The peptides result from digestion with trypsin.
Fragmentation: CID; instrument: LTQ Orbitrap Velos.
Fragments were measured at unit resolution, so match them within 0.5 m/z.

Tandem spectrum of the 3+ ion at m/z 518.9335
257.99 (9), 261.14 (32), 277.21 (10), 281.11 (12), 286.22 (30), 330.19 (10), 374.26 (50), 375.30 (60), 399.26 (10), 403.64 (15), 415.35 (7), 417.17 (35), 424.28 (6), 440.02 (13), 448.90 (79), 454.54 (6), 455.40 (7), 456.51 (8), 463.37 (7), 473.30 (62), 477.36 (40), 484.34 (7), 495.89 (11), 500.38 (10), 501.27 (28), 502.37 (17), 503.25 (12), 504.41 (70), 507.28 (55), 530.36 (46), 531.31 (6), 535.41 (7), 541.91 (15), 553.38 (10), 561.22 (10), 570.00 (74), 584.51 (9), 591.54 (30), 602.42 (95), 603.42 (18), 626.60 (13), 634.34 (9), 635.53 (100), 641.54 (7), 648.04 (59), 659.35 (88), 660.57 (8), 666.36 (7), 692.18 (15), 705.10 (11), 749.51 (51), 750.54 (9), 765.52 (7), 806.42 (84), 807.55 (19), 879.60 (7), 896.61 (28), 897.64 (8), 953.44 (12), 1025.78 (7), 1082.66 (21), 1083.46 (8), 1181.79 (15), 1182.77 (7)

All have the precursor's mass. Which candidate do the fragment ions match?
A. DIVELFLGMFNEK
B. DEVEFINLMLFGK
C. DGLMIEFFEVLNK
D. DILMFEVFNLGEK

DGLMIEFFEVLNK, listed as C. b and y ions that find a matching peak: 1 for A, 3 for B, 20 for C and 7 for D.

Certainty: 0.99
Annotated peaks:
y(2) 261.14
b(3) 286.22
b(6)^2+ 330.19
y(3) 374.26
y(6)^2+ 375.30
b(4)-18 399.26
b(7)^2+ 403.64
b(4) 417.17
y(7)-18^2+ 440.02
y(7)^2+ 448.90
y(4)-18 455.40
y(4) 473.30
b(8)^2+ 477.36
b(5) 530.36
b(5) iso1 531.31
b(9)^2+ 541.91
y(9)^2+ 570.00
b(10)^2+ 591.54
y(5) 602.42
y(5) iso1 603.42
y(10)-18^2+ 626.60
y(10)^2+ 635.53
b(11)^2+ 648.04
b(6) 659.35
y(11)^2+ 692.18
b(12)^2+ 705.10
y(6) 749.51
y(6) iso1 750.54
b(7) 806.42
b(7) iso1 807.55
y(7)-17 879.60
y(7) 896.61
y(7) iso1 897.64
b(8) 953.44
y(8) 1025.78
b(9) 1082.66
b(9) iso1 1083.46